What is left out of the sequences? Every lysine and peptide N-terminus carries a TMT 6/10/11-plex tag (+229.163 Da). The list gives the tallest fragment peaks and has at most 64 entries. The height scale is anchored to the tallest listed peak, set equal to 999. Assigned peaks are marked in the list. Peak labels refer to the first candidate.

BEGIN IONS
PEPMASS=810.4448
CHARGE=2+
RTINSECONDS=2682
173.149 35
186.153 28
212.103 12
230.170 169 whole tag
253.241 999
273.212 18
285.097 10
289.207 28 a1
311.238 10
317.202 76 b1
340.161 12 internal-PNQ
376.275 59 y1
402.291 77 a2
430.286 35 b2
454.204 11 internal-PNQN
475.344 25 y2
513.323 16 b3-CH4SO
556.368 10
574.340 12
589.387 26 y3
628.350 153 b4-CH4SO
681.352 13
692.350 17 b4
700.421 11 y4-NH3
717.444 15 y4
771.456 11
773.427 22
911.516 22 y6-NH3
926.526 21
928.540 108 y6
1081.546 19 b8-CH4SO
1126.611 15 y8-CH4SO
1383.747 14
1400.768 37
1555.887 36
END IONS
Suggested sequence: SIM(+15.99)DPNQNVK - 0.99
Chemical formula: C63[13C]8H120N16[15N]2O22S
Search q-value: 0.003
From protein: Rho-related GTP-binding protein RhoE (RND3, P61587)
Protein positions: 14-23
Organism: Homo sapiens
Residues whose order the peaks leave open: M3-D4, P5-N6

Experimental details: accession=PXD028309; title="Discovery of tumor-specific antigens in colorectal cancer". The sample was taken from Homo sapiens. CHAPS lysis, W6/32 anti-HLA class I immunoprecipitation of MHC I peptides, TMT labeling (TMT6plex cell lines, TMT10plex tissues), C18 desalting; nanoLC C18 106-min gradient, Orbitrap Exploris 480 positive mode DDA top20. The sample: material: colon tissue (tumor and matched normal adjacent tissue); clinical group: colorectal cancer patient; extract: MHC class I immunoprecipitation (W6/32); tmt channels: normal adjacent tissue (126) and tumor (127N). The enzyme used for digestion was trypsin. Acquired on Orbitrap Exploris 480.